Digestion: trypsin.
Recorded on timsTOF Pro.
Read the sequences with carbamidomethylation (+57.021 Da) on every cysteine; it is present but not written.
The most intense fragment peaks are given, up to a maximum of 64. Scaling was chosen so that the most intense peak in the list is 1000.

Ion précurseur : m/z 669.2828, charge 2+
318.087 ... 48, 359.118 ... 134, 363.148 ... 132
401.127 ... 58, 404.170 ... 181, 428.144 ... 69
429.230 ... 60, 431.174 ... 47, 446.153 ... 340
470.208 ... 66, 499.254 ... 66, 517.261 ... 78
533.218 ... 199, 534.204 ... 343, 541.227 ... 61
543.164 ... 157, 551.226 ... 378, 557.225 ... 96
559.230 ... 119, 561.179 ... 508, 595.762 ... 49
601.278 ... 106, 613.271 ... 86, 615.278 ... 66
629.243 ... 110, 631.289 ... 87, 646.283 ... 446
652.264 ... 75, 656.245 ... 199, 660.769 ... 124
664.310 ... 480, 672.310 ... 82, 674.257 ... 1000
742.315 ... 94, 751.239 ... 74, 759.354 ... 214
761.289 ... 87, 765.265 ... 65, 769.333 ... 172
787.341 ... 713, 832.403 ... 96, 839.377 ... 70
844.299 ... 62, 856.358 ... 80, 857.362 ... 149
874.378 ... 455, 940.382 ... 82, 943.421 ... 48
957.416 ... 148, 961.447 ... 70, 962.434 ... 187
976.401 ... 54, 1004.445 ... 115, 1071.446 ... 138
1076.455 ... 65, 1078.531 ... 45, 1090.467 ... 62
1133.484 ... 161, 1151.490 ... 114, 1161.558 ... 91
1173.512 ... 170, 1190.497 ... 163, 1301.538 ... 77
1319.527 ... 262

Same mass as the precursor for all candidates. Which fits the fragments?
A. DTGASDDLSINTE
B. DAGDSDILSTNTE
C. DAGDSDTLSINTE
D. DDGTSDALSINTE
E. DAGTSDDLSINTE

Answer B: DAGDSDILSTNTE.

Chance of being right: 0.99
Matched peaks: y_3 = 363.15, y_5 = 551.23, y_6 = 664.31, y_11 = 1151.49, b_4 = 359.12, b_5 = 446.15, b_6 = 561.18, b_7 = 674.26, b_8 = 787.34, b_9 = 874.38, b_12 = 1190.50, y_5-H2O = 533.22, y_5-NH3 = 534.20, y_9-H2O = 961.45, y_9-NH3 = 962.43, y_10-H2O = 1076.46, y_11-H2O = 1133.48, b_5-H2O = 428.14, b_6-H2O = 543.16, b_7-H2O = 656.25, b_8-H2O = 769.33, b_9-H2O = 856.36, b_10-H2O = 957.42, b_11-H2O = 1071.45, precursor-NH3(2+) = 660.77, internal SDIL = 429.23, internal DSDI = 431.17